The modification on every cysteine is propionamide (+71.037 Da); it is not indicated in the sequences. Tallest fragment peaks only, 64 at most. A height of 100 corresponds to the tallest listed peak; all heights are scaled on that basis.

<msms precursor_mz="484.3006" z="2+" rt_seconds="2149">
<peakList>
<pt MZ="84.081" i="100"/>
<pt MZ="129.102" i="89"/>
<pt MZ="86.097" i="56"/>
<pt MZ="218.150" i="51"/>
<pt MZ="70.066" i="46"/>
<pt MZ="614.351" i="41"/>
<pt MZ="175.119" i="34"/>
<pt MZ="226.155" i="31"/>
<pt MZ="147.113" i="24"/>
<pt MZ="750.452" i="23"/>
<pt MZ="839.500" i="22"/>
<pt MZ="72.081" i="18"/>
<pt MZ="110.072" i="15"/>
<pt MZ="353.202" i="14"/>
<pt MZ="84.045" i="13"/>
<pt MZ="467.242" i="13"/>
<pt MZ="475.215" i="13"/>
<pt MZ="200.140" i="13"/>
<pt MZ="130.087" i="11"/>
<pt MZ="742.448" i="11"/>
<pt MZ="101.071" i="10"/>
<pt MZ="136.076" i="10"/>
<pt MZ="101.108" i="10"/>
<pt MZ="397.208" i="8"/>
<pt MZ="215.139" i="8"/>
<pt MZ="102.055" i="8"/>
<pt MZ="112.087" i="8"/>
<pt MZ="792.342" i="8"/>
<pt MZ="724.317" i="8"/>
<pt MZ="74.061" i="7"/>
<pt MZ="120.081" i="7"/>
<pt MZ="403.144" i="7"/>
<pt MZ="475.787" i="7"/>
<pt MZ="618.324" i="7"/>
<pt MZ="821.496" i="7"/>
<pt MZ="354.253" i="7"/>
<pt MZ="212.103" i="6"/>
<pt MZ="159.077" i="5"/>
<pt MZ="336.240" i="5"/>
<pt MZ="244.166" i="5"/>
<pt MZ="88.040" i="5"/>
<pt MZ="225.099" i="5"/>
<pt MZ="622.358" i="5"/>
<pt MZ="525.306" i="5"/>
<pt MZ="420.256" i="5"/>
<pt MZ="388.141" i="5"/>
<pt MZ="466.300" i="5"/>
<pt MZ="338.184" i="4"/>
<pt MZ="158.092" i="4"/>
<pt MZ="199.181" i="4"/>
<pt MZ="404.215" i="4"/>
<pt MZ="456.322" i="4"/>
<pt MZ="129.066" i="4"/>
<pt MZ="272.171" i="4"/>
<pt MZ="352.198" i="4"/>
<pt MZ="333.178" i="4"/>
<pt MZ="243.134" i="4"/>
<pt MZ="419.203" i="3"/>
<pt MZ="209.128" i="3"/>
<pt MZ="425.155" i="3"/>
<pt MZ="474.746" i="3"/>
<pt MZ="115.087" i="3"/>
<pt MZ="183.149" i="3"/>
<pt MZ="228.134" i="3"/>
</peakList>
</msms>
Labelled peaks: y1 +K = 147.113, y2 +A = 218.150, y3 +D = 333.178, y4 +A = 404.215, y6 +PI = 614.351, y7 +K = 742.448, y8 +P = 839.500, y8(2+) = 420.256, b2 +KP = 226.155, b3 +K = 354.253, b7 = 750.452, b8 +A = 821.496, y1-H2O = 129.102, y1-NH3 = 130.087, y2-H2O = 200.140, b2-NH3 = 209.128, b3-H2O = 336.240, a1 = 101.108, precursor-NH3(2+) = 475.787, int. PIAD = 397.208, int. PKPIAD = 622.358, imm P = 70.066, imm K-NH3 = 84.081, imm L/I = 86.097, imm D = 88.040
Plausible peptides:
1. KPKPIADAK (0.99)
PTMs: none
Molecular formula: C44H78N12O12
Monoisotopic mass: 966.5862 Da
Precursor mass error: +0.4 ppm
Intensity explained: 67%
Bonds covered: 7 of 8
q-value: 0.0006
Protein's organism: Homo sapiens
Observed mass: 966.587 Da

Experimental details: This sample is of Homo sapiens origin. Protein digestion was performed with trypsin. Instrument: Q Exactive HF (fragmentation by HCD).